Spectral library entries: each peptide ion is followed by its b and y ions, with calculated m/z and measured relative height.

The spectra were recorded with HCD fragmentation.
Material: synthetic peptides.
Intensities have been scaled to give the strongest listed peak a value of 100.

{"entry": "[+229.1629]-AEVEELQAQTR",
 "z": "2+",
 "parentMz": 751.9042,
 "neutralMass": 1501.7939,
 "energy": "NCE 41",
 "mz_values": [175.119,276.167,301.207,404.225,430.250,475.262,529.318,603.321,658.361,716.405,787.404,845.448,900.488,974.490,1028.546,1073.559,1099.583,1202.601,1227.642],
 "intensity_values": [44,11,32,6,65,12,32,8,57,24,100,19,34,13,14,19,5,11,1],
 "label": ["y1","y2","b1","y3","b2","y4","b3","y5","b4","y6","b5","y7","b6","y8","b7","y9","b8","y10","b9"]}

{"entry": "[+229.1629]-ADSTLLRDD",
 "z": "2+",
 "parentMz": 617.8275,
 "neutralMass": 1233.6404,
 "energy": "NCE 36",
 "mz_values": [249.072,301.207,405.173,416.234,493.795,518.257,551.309,604.314,631.341,717.398,732.389,819.421,830.482,934.448],
 "intensity_values": [15,22,9,85,55,9,94,68,10,100,7,79,35,20],
 "label": ["y2","b1","y3","b2","b7^2","y4","b8^2","b4","y5","b5","y6","y7","b6","y8"]}

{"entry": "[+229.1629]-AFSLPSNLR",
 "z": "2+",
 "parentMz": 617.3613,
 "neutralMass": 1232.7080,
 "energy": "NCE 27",
 "mz_values": [175.119,288.203,301.207,402.246,448.276,489.278,535.308,586.331,648.392,699.415,786.447,832.477,933.515,946.520,1059.604],
 "intensity_values": [84,9,96,5,27,3,33,43,100,13,23,5,33,19,16],
 "label": ["y1","y2","b1","y3","b2","y4","b3","y5","b4","y6","y7","b6","y8","b7","b8"]}

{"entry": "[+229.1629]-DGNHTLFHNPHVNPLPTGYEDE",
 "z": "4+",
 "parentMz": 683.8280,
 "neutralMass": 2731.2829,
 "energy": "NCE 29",
 "mz_values": [148.060,263.087,327.164,345.197,377.688,392.130,422.546,434.230,500.583,507.764,516.262,533.606,571.620,576.293,603.971,633.315,641.666,653.320,674.017,681.841,707.699,726.706,750.371,754.368,781.061,799.905,810.315,824.075,856.926,862.417,867.452,905.453,961.995,1014.521,1089.556,1151.579,1265.622],
 "intensity_values": [50,74,6,6,14,7,1,8,10,7,4,6,100,8,65,26,53,4,2,3,3,13,17,2,3,16,6,4,33,2,3,6,35,4,3,2,4],
 "label": ["y1","y2","b4^2","b1","b5^2","y3","b9^3","b6^2","b11^3","b7^2","b3","b12^3","b13^3","b8^2","b14^3","b9^2","b15^3","b4","b16^3","b10^2","b17^3","b18^3","b11^2","b5","b19^3","b12^2","y7","b20^3","b13^2","b21^3","b6","b14^2","b15^2","b7","b18^2","b8","b9"]}

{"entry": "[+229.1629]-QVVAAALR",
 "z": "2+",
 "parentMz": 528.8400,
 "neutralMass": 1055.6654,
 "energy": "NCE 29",
 "mz_values": [175.119,288.203,350.229,358.229,430.277,457.297,501.314,556.366,600.383,627.403,698.440,699.451,769.477,882.561],
 "intensity_values": [100,4,4,49,5,28,21,19,32,32,42,60,95,57],
 "label": ["y1","y2","y7^2","b1","y4","b2","y5","b3","y6","b4","b5","y7","b6","b7"]}

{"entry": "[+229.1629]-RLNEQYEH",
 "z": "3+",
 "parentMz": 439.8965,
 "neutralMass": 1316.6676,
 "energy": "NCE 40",
 "mz_values": [156.077,193.639,285.119,307.203,371.724,386.271,435.753,499.355,517.285,581.806,613.398,742.441,870.500],
 "intensity_values": [100,6,4,9,36,2,48,4,5,3,3,11,12],
 "label": ["y1","b1^2","y2","b3^2","b4^2","b1","b5^2","b2","b6^2","b7^2","b3","b4","b5"]}

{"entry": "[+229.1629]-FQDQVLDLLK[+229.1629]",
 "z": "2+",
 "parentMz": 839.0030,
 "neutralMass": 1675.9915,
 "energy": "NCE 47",
 "mz_values": [376.276,377.239,489.360,505.297,602.444,620.324,717.471,748.383,830.555,847.451,929.623,960.535,1075.562,1188.646],
 "intensity_values": [40,40,18,22,20,100,7,46,6,16,2,5,25,1],
 "label": ["y1","b1","y2","b2","y3","b3","y4","b4","y5","b5","y6","b6","b7","b8"]}

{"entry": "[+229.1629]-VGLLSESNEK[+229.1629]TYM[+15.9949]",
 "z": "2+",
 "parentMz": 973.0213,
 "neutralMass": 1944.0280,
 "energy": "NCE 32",
 "mz_values": [329.239,386.260,499.344,612.428,699.460,758.443,808.967,828.503,890.498,915.535,1029.578,1117.540,1158.620,1246.582,1333.614],
 "intensity_values": [73,36,73,73,18,73,91,36,100,9,18,9,18,9,9],
 "label": ["b1","b2","b3","b4","b5","b10^2","b11^2","b6","b12^2","b7","b8","y7","b9","y8","y9"]}

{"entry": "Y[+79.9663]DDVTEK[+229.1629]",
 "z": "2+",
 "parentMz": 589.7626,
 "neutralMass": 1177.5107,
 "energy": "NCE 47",
 "mz_values": [359.064,376.276,474.091,505.318,606.366,705.434,820.461],
 "intensity_values": [34,100,10,60,100,8,5],
 "label": ["b2","y1","b3","y2","y3","y4","y5"]}

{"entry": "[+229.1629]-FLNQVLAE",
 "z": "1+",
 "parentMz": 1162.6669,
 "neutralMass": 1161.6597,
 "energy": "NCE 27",
 "mz_values": [377.239,490.323,604.366,732.424,831.493,944.577,1015.614],
 "intensity_values": [15,20,21,55,100,82,64],
 "label": ["b1","b2","b3","b4","b5","b6","b7"]}

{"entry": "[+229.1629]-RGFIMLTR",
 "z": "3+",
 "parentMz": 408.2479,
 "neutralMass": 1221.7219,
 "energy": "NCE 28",
 "mz_values": [175.119,193.639,222.150,276.167,295.684,352.226,389.251,417.747,474.289,520.291,524.812,590.361,633.375,703.445,780.444,834.486,837.465,947.570],
 "intensity_values": [72,14,11,21,12,23,56,57,42,100,28,5,17,10,8,18,14,4],
 "label": ["y1","b1^2","b2^2","y2","b3^2","b4^2","y3","b5^2","b6^2","y4","b7^2","b3","y5","b4","y6","b5","y7","b6"]}

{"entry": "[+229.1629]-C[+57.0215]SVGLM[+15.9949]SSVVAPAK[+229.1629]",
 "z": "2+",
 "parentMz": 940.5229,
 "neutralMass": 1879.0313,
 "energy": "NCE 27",
 "mz_values": [376.276,390.201,447.313,477.233,544.366,576.301,615.403,633.323,714.471,746.407,813.540,893.442,900.572,980.474,987.604,1067.506,1134.639,1166.575,1247.723,1265.643,1304.745,1336.680,1403.813,1490.845,1504.770],
 "intensity_values": [22,16,3,13,100,25,50,11,20,18,7,9,8,4,10,5,5,8,1,12,6,17,1,2,2],
 "label": ["y1","b1","y2","b2","y3","b3","y4","b4","y5","b5","y6","b6","y7","b7","y8","b8","y9","b9","y10","b10","y11","b11","y12","y13","b13"]}

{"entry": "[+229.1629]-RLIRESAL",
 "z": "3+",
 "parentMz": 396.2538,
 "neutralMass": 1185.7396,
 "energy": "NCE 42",
 "mz_values": [132.102,193.639,203.139,250.181,306.723,384.774,386.271,401.245,449.295,492.811,499.355,575.315,612.439,688.399,801.483],
 "intensity_values": [100,57,15,24,28,15,20,5,13,15,10,23,26,30,17],
 "label": ["y1","b1^2","y2","b2^2","b3^2","b4^2","b1","y7^2","b5^2","b6^2","b2","y5","b3","y6","y7"]}

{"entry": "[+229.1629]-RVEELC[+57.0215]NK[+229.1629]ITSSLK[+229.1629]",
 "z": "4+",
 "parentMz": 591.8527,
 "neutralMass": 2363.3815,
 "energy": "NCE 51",
 "mz_values": [193.639,243.174,307.695,372.216,376.276,386.271,428.758,485.340,489.360,496.618,508.773,534.313,565.795,567.996,576.392,614.382,663.424,743.425,744.424,764.472,800.966,811.489,851.490,856.509,877.556,1016.540,1130.583],
 "intensity_values": [24,3,44,51,100,32,10,5,34,9,16,3,23,1,32,23,34,35,21,33,2,8,1,11,7,4,26],
 "label": ["b1^2","b2^2","b3^2","b4^2","y1","b1","b5^2","b2","y2","b8^3","b6^2","b9^3","b7^2","b10^3","y3","b3","y4","b4","b8^2","y5","b9^2","y10^2","b10^2","b5","y6","b6","b7"]}